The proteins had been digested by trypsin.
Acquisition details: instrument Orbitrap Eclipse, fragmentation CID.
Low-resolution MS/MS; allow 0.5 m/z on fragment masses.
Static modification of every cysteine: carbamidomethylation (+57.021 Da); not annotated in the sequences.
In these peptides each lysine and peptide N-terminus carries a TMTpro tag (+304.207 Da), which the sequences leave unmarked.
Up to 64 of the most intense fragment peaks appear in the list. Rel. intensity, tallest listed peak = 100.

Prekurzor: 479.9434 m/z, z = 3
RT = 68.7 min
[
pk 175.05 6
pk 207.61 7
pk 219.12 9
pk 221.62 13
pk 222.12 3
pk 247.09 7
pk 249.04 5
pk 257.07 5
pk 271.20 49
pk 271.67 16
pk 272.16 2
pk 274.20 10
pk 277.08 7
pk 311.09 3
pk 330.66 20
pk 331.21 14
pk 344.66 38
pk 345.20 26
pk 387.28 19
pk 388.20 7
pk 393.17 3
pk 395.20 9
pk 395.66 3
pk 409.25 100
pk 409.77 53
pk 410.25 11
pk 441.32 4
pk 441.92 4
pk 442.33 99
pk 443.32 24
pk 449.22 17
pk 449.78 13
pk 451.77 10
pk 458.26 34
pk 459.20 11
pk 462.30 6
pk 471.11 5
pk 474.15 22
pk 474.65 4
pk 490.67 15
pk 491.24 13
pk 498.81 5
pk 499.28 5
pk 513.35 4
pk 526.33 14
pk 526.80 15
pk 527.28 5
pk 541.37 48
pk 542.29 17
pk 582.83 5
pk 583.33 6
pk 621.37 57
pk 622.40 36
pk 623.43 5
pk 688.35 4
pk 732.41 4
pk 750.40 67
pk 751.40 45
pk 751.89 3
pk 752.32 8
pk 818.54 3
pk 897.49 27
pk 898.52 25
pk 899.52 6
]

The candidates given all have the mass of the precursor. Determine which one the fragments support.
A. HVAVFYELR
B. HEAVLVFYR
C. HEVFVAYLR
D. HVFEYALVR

Candidate D.

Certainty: 99%
Assigned peaks:
ion	m/z
b4++	409.25
b1+	442.33
y6+	750.40
y5+	621.37
b2++	271.20
b2+	541.37
b3++	344.66
y4+	458.26
y7+	897.49
b1+ isotope	443.32
precursor-H2O+++	474.15
y3+	387.28
y7++	449.22
b2+ isotope	542.29
b5++	490.67
b6++	526.33
b1++	221.62
y4+ isotope	459.20
y2+	274.20
y3+ isotope	388.20
y1+	175.05
b7++	582.83
y8++	498.81
a2+	513.35
y6-H2O+	732.41
b3+	688.35